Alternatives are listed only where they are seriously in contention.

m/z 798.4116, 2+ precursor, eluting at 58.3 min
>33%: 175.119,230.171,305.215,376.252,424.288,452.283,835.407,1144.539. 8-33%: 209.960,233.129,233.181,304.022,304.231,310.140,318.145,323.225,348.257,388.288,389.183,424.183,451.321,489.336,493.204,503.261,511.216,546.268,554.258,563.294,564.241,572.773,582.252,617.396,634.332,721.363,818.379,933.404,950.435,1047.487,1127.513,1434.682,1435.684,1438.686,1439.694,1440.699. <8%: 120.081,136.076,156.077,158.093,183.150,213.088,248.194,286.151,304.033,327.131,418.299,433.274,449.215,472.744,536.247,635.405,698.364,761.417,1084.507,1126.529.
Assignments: 175.119: y1 +R, 563.294: y5, 634.332: y6 +A, 721.363: y7 +S, 835.407: y8 +N, 950.435: y9 +D, 1047.487: y10 +P, 1144.539: y11 +P, 572.773: y11++, 452.283: b1 +[TMTpro]-F, 761.417: b4 +PPD, 158.093: y1-NH3, 286.151: y3-NH3, 449.215: y4-NH3, 546.268: y5-NH3, 818.379: y8-NH3, 933.404: y9-NH3, 1126.529: y11-H2O, 1127.513: y11-NH3, 424.288: a1, 213.088: internal-PD, 310.140: internal-PPD, 318.145: internal-PYG, 327.131: internal-PDN, 389.183: internal-APYG, 424.183: internal-PPDN, 511.216: internal-PPDNS, 582.252: internal-PPDNSA, 120.081: immonium F, 136.076: immonium Y, 305.215: cleaved tag
What it could be: {"[TMTpro]-FPPDNSAPYGAR": 0.99}
PTMs: a TMTpro tag on the N-terminus; Matched intensity: 61%; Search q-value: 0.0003; Protein match: Fructose-1,6-bisphosphatase 1 (Fbp1, P19112); Protein positions: 233-244; Organism: Rattus norvegicus; Observed mass: 1594.809 Da

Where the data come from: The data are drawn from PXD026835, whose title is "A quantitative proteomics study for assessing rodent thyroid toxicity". The sample was sourced from Rattus norvegicus. Sample details: strain: Wistar (RjHan:WI), male; material: liver; fraction: 1. Enzyme: trypsin. The fragmentation method was HCD, and the measurements were made on Q Exactive HF.